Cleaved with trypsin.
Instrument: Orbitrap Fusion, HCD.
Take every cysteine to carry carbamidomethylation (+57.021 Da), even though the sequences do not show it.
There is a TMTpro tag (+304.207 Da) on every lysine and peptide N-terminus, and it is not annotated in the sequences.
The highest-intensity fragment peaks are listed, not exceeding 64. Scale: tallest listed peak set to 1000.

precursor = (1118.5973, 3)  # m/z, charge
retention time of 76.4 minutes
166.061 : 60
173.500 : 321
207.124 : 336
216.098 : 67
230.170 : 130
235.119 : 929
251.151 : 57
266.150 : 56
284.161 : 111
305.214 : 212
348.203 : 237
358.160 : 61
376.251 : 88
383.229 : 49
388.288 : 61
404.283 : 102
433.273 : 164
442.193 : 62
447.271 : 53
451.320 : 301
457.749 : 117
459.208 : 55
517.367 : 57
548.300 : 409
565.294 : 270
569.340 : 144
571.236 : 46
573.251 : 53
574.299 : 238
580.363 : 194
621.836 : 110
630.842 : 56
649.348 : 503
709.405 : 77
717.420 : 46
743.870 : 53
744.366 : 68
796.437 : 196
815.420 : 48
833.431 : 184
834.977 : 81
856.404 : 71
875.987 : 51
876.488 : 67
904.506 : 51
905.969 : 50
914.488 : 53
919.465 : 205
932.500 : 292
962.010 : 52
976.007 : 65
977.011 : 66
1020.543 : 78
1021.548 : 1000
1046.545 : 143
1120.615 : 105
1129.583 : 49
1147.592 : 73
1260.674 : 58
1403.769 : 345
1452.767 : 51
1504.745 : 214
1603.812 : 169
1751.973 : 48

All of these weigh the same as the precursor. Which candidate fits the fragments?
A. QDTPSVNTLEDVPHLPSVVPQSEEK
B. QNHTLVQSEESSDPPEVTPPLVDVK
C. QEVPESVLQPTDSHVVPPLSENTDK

Selected: A, QDTPSVNTLEDVPHLPSVVPQSEEK. The matched b and y ions number 20 for A, 2 for B and 5 for C.

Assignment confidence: 99%
Fragment matches: 1021.548 -> y6+, 235.119 -> int(PH), 649.348 -> b3+, 548.300 -> b2+, 1403.769 -> y10+, 207.124 -> int(PH-CO), 451.320 -> y1+, 932.500 -> b6+, 348.203 -> int(PHL), 1504.745 -> b11+, 305.214 -> cleaved tag, 919.465 -> b14++, 796.437 -> y4+, 580.363 -> y2+, 833.431 -> b5+, 1603.812 -> b12+, 433.273 -> b1+, 1046.545 -> b7+, 284.161 -> int(PSV), 1120.615 -> y7+, 709.405 -> y3+, 1147.592 -> b8+, 876.488 -> y13++ isotope, 216.098 -> int(NT), 976.007 -> b15++, 442.193 -> int(PQSE), 358.160 -> int(LED), 1260.674 -> b9+, 251.151 -> int(HL), 266.150 -> int(PSV-H2O), 459.208 -> int(TLED), 914.488 -> b6-H2O+, 447.271 -> int(VPHL), 875.987 -> y13++, 904.506 -> a6+, 383.229 -> int(PSVV), 1129.583 -> b8-H2O+, 815.420 -> b5-H2O+, 571.236 -> int(PQSEE)